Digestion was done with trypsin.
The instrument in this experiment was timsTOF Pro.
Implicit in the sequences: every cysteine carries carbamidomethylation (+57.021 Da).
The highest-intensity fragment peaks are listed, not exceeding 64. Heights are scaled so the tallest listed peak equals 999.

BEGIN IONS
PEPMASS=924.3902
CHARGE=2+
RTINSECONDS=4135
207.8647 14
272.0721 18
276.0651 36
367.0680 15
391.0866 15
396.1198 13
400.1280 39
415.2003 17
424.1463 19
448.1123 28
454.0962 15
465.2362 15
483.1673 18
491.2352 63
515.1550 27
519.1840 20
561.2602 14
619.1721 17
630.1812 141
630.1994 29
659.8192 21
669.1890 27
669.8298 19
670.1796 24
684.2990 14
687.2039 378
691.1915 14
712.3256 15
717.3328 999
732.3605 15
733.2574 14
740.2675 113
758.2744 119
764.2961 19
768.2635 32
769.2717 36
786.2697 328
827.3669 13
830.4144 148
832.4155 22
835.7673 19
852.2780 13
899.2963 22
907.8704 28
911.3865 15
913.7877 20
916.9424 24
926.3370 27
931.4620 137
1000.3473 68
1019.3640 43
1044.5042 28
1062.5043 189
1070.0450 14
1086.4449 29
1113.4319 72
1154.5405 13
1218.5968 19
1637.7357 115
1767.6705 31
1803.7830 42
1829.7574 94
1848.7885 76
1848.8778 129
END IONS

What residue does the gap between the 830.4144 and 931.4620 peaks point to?
Observed 101.0476, residue mass 101.0477, matched to threonine (T).

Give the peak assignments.
276.0651 [internal CD]; 400.1280 [b3+]; 448.1123 [internal CDDG]; 491.2352 [y4+]; 515.1550 [b4+]; 630.1812 [b5+]; 669.1890 [b6-H2O+]; 670.1796 [b6-NH3+]; 687.2039 [b6+]; 717.3328 [y6+]; 758.2744 [a7+]; 768.2635 [b7-H2O+]; 786.2697 [b7+]; 830.4144 [y7+]; 899.2963 [b8-H2O+]; 931.4620 [y8+]; 1000.3473 [b9-H2O+]; 1044.5042 [y9-H2O+]; 1062.5043 [y9+]; 1113.4319 [b10-H2O+]; 1218.5968 [y11+]

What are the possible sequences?
(pyro)-QQCDDGVMTLPECVGR (99%)

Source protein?
Sushi domain-containing protein (A0A8C2KAN4, Cyprinus carpio), residues 401 to 416; number of other genes with the same peptide: 3.

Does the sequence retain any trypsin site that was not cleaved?
None present.

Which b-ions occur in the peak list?
b3, b4, b5, b6 and b7.

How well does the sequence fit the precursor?
The computed m/z is 924.3897; the error is therefore +0.6 ppm.